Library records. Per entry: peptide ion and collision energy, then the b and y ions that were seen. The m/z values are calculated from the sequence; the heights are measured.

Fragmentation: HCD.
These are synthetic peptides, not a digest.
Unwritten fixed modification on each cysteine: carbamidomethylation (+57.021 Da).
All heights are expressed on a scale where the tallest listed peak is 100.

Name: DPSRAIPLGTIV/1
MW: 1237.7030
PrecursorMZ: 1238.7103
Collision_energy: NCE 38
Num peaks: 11
213.09 3 b2
231.17 2 y2
300.12 3 b3
456.22 4 b4
527.26 4 b5
599.38 16 y6
640.34 1 b6
712.46 1 y7
939.60 2 y9
1026.63 2 y10
1123.68 100 y11

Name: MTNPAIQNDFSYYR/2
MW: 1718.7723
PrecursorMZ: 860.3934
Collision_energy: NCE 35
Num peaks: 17
175.12 35 y1
233.10 14 b2
338.18 12 y2
347.14 11 b3
444.19 5 b4
501.25 10 y3
515.23 4 b5
588.28 22 y4
687.33 20 y11++
735.35 78 y5
850.37 17 y6
964.42 53 y7
1092.47 100 y8
1205.56 69 y9
1276.60 31 y10
1373.65 77 y11
1487.69 12 y12

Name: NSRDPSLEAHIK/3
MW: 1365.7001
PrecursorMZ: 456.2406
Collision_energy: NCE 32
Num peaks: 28
147.11 16 y1
199.13 2 y3++
202.08 3 b2
234.65 4 y4++
237.11 9 b4++
260.20 21 y2
285.64 6 b5++
299.17 2 y5++
329.15 5 b6++
355.71 9 y6++
358.18 5 b3
385.69 2 b7++
397.26 25 y3
447.76 10 y8++
468.29 54 y4
473.21 66 b4
554.26 5 b10++
570.26 11 b5
583.32 7 y10++
597.34 100 y5
626.84 25 y11++
657.30 76 b6
710.42 46 y6
770.38 13 b7
797.45 15 y7
894.50 4 y8
899.42 4 b8
970.46 7 b9

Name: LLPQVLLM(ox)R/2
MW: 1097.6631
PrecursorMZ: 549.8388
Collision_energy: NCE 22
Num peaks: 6
227.18 5 b2
436.75 100 y7++
493.30 1 y8++
548.32 1 y4
647.39 2 y5
872.50 12 y7

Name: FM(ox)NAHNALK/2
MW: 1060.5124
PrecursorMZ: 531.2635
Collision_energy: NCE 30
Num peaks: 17
147.11 55 y1
260.20 15 y2
295.11 26 b2
366.15 4 b6++
384.21 6 y7++
401.67 22 b7++
409.15 7 b3
445.28 21 y4
457.73 49 y8++
480.19 4 b4
582.34 33 y5
617.25 6 b5
653.37 27 y6
767.42 100 y7
802.33 21 b7
914.45 6 y8
915.41 27 b8

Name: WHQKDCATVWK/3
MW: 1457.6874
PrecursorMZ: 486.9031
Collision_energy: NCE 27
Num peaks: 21
147.11 36 y1
324.15 50 b2
333.19 31 y2
348.17 8 b5++
382.69 3 y6++
428.18 6 b6++
432.26 8 y3
452.20 6 b3
463.70 6 b7++
504.25 8 y8++
514.22 14 b8++
533.31 22 y4
563.76 17 b9++
568.28 31 y9++
604.35 14 y5
636.81 100 y10++
656.80 8 b10++
764.38 8 y6
879.40 11 y7
1007.50 6 y8
1126.51 8 b9